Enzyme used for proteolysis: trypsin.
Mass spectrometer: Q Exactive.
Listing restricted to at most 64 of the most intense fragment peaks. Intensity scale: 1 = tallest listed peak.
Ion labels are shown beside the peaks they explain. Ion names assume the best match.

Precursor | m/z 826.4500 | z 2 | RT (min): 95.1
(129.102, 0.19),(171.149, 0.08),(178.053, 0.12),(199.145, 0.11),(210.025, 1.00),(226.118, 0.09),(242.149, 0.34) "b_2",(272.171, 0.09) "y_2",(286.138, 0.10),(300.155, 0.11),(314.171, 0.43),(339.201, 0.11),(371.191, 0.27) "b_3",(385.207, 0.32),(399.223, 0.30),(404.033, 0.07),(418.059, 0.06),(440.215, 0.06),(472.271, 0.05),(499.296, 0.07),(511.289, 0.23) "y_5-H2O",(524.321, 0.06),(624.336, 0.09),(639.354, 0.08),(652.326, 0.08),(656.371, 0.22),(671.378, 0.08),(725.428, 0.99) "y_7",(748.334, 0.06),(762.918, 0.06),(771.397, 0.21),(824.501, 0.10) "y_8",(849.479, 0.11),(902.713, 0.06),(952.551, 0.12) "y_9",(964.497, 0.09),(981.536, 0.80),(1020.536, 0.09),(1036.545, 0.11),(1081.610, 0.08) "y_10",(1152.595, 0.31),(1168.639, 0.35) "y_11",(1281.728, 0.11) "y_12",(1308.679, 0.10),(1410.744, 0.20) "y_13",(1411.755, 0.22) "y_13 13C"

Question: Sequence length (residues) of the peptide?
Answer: 15 amino acid residues.

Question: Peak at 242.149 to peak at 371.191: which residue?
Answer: The spacing of 129.042 matches glutamate (E), whose residue mass is 129.043.

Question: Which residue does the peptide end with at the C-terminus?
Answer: Arginine (R)

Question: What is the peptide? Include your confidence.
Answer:
#1 IQELSEQVPVGSIPR: 0.99

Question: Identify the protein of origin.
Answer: DNA replication licensing factor MCM7 (mcm-7, O16297), residues 250 to 264.